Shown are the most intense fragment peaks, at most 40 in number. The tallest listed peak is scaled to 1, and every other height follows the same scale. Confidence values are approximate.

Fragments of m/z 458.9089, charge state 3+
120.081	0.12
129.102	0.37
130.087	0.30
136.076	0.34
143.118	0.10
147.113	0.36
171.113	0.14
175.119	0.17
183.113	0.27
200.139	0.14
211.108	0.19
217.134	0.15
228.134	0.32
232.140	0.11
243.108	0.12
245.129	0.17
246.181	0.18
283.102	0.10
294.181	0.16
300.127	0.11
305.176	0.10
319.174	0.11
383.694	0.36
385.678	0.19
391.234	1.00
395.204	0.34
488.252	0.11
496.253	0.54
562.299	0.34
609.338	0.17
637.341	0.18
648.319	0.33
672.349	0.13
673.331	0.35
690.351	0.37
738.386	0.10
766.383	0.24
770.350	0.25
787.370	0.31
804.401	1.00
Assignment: HRLTEEITYGR (confidence 99%)
Modifications: none
Formula: C59H95N19O19
Monoisotopic mass: 1373.7052 Da
Matched intensity: 26%
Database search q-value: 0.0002
Neutral mass: 1373.705 Da
Marked peaks: 496.253 (y4), 383.694 (b6++), 395.204 (y3), 136.076 (imm. Y), 766.383 (b6), 637.341 (b5), 609.338 (y5), 175.119 (y1), 232.140 (y2), 319.174 (b5++), 305.176 (y5++), 738.386 (y6)

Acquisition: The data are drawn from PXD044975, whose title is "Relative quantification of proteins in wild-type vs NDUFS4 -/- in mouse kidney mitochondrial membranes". The specimen is from Mus musculus. Sample details: material: kidney mitochondrial membranes; genotype: wild type; health: healthy; time: age 4-5 weeks. enzyme=trypsin. Tandem mass spectra were obtained on Q Exactive HF by means of HCD fragmentation.